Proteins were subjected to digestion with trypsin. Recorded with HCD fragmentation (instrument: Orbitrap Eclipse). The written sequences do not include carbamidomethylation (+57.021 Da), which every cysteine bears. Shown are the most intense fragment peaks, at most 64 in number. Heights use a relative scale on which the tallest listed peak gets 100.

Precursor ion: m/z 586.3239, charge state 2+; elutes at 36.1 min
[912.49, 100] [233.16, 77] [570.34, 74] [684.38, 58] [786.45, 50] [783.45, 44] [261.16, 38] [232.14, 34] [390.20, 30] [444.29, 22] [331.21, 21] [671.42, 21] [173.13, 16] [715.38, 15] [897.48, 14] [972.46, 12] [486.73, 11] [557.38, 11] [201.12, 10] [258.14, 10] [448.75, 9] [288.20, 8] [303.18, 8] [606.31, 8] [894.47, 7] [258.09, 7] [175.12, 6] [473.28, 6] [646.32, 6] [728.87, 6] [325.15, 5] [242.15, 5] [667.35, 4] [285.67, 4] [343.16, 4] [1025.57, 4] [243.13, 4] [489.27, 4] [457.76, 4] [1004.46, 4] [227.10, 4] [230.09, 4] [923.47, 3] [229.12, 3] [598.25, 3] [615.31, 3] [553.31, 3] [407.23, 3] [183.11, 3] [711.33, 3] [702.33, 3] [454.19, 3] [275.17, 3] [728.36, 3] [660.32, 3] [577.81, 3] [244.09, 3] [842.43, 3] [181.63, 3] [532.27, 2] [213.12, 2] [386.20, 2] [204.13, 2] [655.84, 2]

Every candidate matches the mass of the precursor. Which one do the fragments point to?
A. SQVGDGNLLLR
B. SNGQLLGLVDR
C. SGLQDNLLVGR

Answer: C (SGLQDNLLVGR). Match counts for b and y ions: 2 for A, 2 for B and 11 for C.

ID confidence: very strong
What each peak is: y1 at 175.12, y2 at 232.14, b3 at 258.14, y3 at 331.21, internal DNL at 343.16, b4 at 386.20, y4 at 444.29, y8-H2O^2+ at 448.75, y8^2+ at 457.76, y5 at 557.38, precursor-NH3^2+ at 577.81, b6-NH3 at 598.25, y6 at 671.42, b7-NH3 at 711.33, b7 at 728.36, y7 at 786.45, y8-NH3 at 897.48